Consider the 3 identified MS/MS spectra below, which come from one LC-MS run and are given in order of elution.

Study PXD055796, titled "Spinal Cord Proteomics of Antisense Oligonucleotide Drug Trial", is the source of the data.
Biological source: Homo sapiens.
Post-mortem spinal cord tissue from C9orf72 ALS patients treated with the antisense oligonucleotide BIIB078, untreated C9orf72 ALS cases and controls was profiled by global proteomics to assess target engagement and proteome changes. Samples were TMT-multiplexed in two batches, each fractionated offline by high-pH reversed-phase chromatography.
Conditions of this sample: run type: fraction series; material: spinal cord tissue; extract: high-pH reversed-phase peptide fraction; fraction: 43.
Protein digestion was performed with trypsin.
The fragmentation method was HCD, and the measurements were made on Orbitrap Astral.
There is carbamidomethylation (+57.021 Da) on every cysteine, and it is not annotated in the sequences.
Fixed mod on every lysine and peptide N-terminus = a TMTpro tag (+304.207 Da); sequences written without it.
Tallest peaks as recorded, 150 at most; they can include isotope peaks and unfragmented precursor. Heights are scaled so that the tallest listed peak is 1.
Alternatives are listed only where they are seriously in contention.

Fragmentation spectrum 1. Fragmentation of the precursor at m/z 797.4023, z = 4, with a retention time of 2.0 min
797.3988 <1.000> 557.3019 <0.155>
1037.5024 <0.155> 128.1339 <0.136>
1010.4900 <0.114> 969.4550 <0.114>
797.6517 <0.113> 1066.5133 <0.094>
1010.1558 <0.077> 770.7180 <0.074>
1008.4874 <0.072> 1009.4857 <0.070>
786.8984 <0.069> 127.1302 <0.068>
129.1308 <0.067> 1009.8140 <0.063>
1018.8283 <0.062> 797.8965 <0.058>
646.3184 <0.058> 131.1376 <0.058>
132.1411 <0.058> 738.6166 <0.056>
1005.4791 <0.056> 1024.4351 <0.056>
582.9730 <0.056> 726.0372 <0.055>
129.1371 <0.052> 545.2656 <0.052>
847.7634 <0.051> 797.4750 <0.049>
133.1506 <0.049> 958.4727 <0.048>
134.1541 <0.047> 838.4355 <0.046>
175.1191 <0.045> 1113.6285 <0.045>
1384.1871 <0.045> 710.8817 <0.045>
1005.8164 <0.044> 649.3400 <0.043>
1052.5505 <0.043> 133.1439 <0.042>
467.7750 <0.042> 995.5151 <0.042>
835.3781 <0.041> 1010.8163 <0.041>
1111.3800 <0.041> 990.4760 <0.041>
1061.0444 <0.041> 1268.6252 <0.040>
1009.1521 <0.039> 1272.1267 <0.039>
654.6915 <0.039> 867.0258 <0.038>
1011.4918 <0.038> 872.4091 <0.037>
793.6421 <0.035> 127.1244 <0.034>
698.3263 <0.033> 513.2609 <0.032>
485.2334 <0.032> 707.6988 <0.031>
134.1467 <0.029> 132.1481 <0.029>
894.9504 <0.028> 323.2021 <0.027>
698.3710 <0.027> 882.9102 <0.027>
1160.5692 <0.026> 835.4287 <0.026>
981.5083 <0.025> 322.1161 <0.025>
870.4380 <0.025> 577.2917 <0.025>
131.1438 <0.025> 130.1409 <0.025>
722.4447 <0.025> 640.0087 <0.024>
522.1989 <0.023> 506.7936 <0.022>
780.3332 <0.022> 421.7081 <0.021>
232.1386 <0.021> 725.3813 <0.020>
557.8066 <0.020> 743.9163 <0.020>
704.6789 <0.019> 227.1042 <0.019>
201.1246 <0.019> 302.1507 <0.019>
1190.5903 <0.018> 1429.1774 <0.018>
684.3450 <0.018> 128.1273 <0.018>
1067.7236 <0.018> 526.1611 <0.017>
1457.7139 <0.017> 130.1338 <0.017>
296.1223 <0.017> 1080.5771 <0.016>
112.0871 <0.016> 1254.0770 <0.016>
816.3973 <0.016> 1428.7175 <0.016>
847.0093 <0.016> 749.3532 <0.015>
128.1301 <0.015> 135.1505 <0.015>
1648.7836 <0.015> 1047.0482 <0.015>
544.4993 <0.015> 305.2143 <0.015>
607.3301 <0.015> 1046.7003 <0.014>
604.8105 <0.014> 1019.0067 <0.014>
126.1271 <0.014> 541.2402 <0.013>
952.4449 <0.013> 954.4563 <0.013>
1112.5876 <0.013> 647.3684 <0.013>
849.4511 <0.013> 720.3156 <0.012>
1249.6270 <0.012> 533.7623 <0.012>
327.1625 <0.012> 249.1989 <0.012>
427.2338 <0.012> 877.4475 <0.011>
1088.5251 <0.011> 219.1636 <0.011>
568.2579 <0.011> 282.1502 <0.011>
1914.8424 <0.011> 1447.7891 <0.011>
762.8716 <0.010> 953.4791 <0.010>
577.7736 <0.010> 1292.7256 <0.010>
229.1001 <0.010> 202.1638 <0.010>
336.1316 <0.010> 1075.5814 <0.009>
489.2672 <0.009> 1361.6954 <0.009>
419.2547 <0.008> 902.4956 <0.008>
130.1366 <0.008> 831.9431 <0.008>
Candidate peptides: {"SPRPQQDPARPQEPTMPPPETPSEGR": "90%"}
Mass error: -1.5 ppm
Backbone bonds with an ion: 12 of 25
Residues the ladder does not order: S1-R3, P4-D7, P8-Q12, P14-T15, P19-E20, P22-E24
Ion assignments: imm(R-NH3) = 112.0871 | tag reporter = 126.1271 | tag reporter = 127.1244 | tag reporter = 127.1302 | tag reporter = 128.1273 | tag reporter = 128.1301 | tag reporter = 128.1339 | tag reporter = 129.1308 | tag reporter = 129.1371 | tag reporter = 130.1338 | tag reporter = 130.1366 | tag reporter = 130.1409 | tag reporter = 131.1376 | tag reporter = 131.1438 | tag reporter = 132.1411 | tag reporter = 132.1481 | tag reporter = 133.1439 | tag reporter = 133.1506 | tag reporter = 134.1467 | tag reporter = 134.1541 | tag reporter = 135.1505 | y1 = 175.1191 | y2 = 232.1386 | tag ion = 305.2143 | b3^2 = 323.2021 | y9^2 = 485.2334 | y10^2 = 533.7623 | y5 = 545.2656 | b7^2 = 557.3019 | b7^2+i = 557.8066 | int(PRPQQ) = 607.3301 | y6 = 646.3184 | y13^2 = 698.3263 | b16^3 = 707.6988 | b10-NH3^2 = 710.8817 | p^4 = 797.3988 | p^4+i = 797.6517 | p^4+2i = 797.8965 | b12^2 = 831.9431 | b20^3 = 847.7634 | y8 = 872.4091 | y9-NH3 = 952.4449 | y9 = 969.4550 | b15^2 = 995.5151 | y19^2 = 1037.5024 | b16^2 = 1061.0444 | y10 = 1066.5133 | b22-NH3^2 = 1361.6954

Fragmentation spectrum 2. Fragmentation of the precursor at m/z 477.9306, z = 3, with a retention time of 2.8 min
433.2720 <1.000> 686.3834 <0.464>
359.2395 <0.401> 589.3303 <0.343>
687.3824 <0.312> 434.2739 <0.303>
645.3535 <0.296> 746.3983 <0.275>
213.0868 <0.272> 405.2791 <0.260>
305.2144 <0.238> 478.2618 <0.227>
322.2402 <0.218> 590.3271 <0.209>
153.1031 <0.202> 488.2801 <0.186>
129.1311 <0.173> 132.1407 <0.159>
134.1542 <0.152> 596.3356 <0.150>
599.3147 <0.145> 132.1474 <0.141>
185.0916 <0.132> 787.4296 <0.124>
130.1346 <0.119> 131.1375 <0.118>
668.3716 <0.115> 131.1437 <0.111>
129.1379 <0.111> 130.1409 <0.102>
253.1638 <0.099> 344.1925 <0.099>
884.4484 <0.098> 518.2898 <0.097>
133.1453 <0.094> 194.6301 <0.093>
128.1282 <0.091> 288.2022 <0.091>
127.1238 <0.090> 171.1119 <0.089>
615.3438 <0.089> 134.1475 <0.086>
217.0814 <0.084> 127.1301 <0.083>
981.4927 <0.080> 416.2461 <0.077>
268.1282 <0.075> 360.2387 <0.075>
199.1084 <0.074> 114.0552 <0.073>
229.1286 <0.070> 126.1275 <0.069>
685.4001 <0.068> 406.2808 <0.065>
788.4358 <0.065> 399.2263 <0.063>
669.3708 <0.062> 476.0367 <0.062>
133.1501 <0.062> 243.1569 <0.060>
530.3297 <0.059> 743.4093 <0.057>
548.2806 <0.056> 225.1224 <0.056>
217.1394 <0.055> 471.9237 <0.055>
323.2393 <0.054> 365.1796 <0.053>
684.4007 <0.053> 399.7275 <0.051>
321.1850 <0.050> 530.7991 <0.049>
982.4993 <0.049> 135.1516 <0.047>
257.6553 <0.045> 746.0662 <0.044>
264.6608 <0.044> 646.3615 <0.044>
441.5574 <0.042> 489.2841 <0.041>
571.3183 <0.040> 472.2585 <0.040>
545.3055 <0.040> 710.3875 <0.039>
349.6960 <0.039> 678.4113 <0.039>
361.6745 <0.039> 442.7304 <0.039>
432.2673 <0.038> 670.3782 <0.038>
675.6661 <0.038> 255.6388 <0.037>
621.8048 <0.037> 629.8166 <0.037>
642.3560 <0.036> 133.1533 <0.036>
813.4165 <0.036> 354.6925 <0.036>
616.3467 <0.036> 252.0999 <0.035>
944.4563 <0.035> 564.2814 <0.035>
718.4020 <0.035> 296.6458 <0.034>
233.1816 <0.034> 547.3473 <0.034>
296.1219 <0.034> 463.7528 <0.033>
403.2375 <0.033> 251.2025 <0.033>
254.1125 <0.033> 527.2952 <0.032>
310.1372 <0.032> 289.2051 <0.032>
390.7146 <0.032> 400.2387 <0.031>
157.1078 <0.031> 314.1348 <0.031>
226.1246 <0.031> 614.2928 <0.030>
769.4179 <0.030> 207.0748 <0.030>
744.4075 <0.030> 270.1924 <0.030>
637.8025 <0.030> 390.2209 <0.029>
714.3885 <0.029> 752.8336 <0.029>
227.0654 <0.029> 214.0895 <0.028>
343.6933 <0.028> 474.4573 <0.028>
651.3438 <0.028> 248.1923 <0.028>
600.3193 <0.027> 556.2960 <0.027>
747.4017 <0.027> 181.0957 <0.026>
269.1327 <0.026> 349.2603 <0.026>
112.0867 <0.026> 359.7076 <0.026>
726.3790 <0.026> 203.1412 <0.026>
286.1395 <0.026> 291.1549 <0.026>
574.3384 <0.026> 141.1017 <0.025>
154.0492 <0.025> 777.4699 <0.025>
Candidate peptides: {"QPDTPTELRA": "99%"}
Mass error: +0.7 ppm
Backbone bonds with an ion: 7 of 9
Residues the ladder does not order: L8-A10
Ion assignments: imm(R-NH3) = 112.0867 | tag reporter = 126.1275 | tag reporter = 127.1238 | tag reporter = 127.1301 | tag reporter = 128.1282 | tag reporter = 129.1311 | tag reporter = 129.1379 | tag reporter = 130.1346 | tag reporter = 130.1409 | tag reporter = 131.1375 | tag reporter = 131.1437 | tag reporter = 132.1407 | tag reporter = 132.1474 | tag reporter = 133.1453 | tag reporter = 133.1501 | tag reporter = 133.1533 | tag reporter = 134.1475 | tag reporter = 134.1542 | tag reporter = 135.1516 | int(TP-CO) = 171.1119 | int(TP-H2O) = 181.0957 | int(PD-CO) = 185.0916 | int(TP) = 199.1084 | int(PD) = 213.0868 | int(PD)+i = 214.0895 | int(DT) = 217.0814 | y2-NH3 = 229.1286 | int(LR) = 270.1924 | int(PDT-H2O) = 296.1219 | tag ion = 305.2144 | int(PDT) = 314.1348 | y6^2 = 343.6933 | y3 = 359.2395 | a1 = 405.2791 | a1+i = 406.2808 | b1 = 433.2720 | b1+i = 434.2739 | y8-H2O^2 = 442.7304 | p-H2O^3 = 471.9237 | p-H2O^3+i = 472.2585 | y4 = 488.2801 | y4+i = 489.2841 | b2 = 530.3297 | y5-H2O = 571.3183 | y5 = 589.3303 | b3 = 645.3535 | b3+i = 646.3615 | y6-H2O = 668.3716 | y6-H2O+i = 669.3708 | y6-H2O+2i = 670.3782 | y6 = 686.3834 | y6+i = 687.3824 | a4 = 718.4020 | b4 = 746.3983 | b4+i = 747.4017 | y7-H2O = 769.4179 | y7 = 787.4296 | y7+i = 788.4358 | y8-H2O = 884.4484 | y9-H2O = 981.4927 | y9-H2O+i = 982.4993

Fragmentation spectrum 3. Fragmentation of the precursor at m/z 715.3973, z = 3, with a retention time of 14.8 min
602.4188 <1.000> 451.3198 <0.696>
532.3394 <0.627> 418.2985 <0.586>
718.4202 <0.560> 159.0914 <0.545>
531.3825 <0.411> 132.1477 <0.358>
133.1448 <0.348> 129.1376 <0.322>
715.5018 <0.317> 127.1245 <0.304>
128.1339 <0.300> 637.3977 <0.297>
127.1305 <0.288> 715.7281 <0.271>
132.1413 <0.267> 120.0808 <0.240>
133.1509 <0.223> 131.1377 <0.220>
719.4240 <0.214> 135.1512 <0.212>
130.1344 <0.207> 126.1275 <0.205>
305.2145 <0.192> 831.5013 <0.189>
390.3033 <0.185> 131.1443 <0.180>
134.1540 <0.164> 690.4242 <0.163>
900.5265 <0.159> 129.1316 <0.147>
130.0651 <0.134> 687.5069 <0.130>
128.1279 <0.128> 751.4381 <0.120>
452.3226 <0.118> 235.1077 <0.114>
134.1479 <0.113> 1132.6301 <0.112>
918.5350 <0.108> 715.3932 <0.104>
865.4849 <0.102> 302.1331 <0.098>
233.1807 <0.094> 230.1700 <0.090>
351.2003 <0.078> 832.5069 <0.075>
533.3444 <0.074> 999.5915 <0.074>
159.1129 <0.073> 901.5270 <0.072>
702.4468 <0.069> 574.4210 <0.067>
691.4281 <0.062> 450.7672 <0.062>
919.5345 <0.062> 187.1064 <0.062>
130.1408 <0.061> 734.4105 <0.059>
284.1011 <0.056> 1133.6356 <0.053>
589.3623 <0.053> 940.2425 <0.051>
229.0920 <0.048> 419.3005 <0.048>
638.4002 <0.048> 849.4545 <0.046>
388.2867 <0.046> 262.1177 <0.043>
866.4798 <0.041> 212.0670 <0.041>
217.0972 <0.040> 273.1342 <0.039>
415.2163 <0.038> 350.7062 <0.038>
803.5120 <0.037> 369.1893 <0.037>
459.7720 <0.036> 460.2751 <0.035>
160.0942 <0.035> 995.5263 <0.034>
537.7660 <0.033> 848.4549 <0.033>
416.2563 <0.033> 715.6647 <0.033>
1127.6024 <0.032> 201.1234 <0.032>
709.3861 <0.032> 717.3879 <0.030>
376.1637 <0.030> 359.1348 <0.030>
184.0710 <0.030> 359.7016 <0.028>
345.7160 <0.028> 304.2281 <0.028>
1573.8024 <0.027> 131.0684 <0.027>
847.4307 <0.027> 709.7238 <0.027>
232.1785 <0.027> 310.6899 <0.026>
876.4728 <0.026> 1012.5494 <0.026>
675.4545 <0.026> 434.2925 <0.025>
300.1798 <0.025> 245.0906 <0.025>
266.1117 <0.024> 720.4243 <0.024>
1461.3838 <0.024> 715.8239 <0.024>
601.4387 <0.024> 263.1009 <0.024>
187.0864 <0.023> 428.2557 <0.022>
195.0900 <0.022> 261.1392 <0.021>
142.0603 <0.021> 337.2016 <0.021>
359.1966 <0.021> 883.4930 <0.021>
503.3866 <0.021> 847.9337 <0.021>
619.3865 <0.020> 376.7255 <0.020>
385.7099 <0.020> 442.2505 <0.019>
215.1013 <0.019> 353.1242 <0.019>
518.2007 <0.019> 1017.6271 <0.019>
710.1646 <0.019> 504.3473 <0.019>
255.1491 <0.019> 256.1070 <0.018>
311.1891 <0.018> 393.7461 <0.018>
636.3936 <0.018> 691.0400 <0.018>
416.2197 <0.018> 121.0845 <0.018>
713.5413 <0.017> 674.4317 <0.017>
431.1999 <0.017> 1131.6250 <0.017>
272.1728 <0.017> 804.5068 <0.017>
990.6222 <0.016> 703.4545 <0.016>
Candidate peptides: {"LNWLSVDFNNWK": "99%"}
Mass error: -0.5 ppm
Backbone bonds with an ion: 10 of 11
Residues the ladder does not order: V6-D7
Ion assignments: imm(F) = 120.0808 | imm(F)+i = 121.0845 | tag reporter = 126.1275 | tag reporter = 127.1245 | tag reporter = 127.1305 | tag reporter = 128.1279 | tag reporter = 128.1339 | tag reporter = 129.1316 | tag reporter = 129.1376 | tag reporter = 130.1344 | tag reporter = 130.1408 | tag reporter = 131.1377 | tag reporter = 131.1443 | tag reporter = 132.1413 | tag reporter = 132.1477 | tag reporter = 133.1448 | tag reporter = 133.1509 | tag reporter = 134.1479 | tag reporter = 134.1540 | tag reporter = 135.1512 | imm(W) = 159.0914 | int(SV-CO) = 159.1129 | imm(W)+i = 160.0942 | int(SV) = 187.1064 | int(LS) = 201.1234 | int(VD) = 215.1013 | int(NN) = 229.0920 | int(DF-CO) = 235.1077 | int(FN) = 262.1177 | int(DF) = 263.1009 | int(SVD) = 302.1331 | tag ion = 305.2145 | y2-NH3^2 = 310.6899 | y2-NH3^2+i = 311.1891 | int(FNN) = 376.1637 | a1 = 390.3033 | int(LSVD) = 415.2163 | int(LSVD)+i = 416.2197 | b1 = 418.2985 | b1+i = 419.3005 | y1-NH3 = 434.2925 | y1 = 451.3198 | y1+i = 452.3226 | a2 = 504.3473 | b2 = 532.3394 | b2+i = 533.3444 | y2-H2O = 619.3865 | y2 = 637.3977 | y2+i = 638.4002 | a3 = 690.4242 | a3+i = 691.4281 | p-H2O^3 = 709.3861 | p-H2O^3+i = 709.7238 | p^3 = 715.3932 | b3 = 718.4202 | b3+i = 719.4240 | b3+2i = 720.4243 | y3-NH3 = 734.4105 | y3 = 751.4381 | a4 = 803.5120 | b4 = 831.5013 | b4+i = 832.5069 | y4-NH3 = 848.4549 | y4 = 865.4849 | b5-H2O = 900.5265 | b5-H2O+i = 901.5270 | b5 = 918.5350 | b5+i = 919.5345 | y5-NH3 = 995.5263 | b6-H2O = 999.5915 | y5 = 1012.5494 | b7 = 1132.6301 | b7+i = 1133.6356